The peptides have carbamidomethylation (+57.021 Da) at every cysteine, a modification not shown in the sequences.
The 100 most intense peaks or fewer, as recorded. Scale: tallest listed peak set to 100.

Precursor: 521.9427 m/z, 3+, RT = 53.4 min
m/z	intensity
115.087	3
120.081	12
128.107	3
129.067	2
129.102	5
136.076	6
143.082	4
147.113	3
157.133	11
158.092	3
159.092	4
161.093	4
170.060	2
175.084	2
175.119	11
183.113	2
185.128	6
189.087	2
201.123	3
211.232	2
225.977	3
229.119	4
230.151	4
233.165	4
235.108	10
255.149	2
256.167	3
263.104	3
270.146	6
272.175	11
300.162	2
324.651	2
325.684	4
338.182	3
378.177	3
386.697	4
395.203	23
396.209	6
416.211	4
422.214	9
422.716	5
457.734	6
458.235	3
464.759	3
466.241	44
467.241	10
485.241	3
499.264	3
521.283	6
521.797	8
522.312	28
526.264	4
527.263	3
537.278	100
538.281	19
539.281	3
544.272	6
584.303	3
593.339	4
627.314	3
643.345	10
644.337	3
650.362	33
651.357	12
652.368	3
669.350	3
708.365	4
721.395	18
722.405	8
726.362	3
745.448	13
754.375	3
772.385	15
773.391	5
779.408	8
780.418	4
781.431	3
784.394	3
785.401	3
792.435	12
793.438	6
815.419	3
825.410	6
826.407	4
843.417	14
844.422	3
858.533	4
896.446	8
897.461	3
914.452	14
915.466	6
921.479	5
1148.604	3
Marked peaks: [(175.119, "y1"), (338.182, "y2"), (395.203, "y3"), (466.241, "y4"), (537.278, "y5"), (650.362, "y6"), (325.684, "y6^2+"), (721.395, "y7"), (792.435, "y8"), (921.479, "y9"), (1148.604, "y12"), (189.087, "b2"), (416.211, "b4"), (544.272, "b6"), (643.345, "b7"), (772.385, "b8"), (843.417, "b9"), (914.452, "b10"), (158.092, "y1-17"), (378.177, "y3-17"), (270.146, "b3-18"), (526.264, "b6-18"), (754.375, "b8-18"), (825.410, "b9-18"), (896.446, "b10-18"), (161.093, "a2"), (815.419, "a9"), (115.087, "int. AA-28"), (129.067, "int. GA"), (143.082, "int. AA"), (157.133, "int. AI-28"), (185.128, "int. AI"), (201.123, "int. VE-28"), (229.119, "int. VE"), (256.167, "int. AAI"), (136.076, "imm Y"), (396.209, "y3 iso1"), (467.241, "y4 iso1"), (538.281, "y5 iso1"), (539.281, "y5 iso2"), (722.405, "y7 iso1"), (773.391, "b8 iso1"), (793.438, "y8 iso1"), (826.407, "b9-18 iso1"), (844.422, "b9 iso1")]
Proposed sequence: TSVQGAVEAAIAAGYR (firm)
Modifications: none; Chemical formula: C67H110N20O23; Precursor error: +0.6 ppm; Matched intensity: 66%; Bond coverage: 12 of 15; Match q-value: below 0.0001; Neutral mass: 1562.806 Da; Order not shown by the fragments: T1-S2, V3-Q4, G5-A6

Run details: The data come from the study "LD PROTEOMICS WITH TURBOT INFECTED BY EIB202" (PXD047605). Sample from Scophthalmus maximus. Sample details: material: liver lipid droplets; time: 48 hours post-injection; treatment: PBS injection (control). Peptides were generated by digestion with trypsin. Mass spectrometer Q Exactive HF, fragmentation HCD.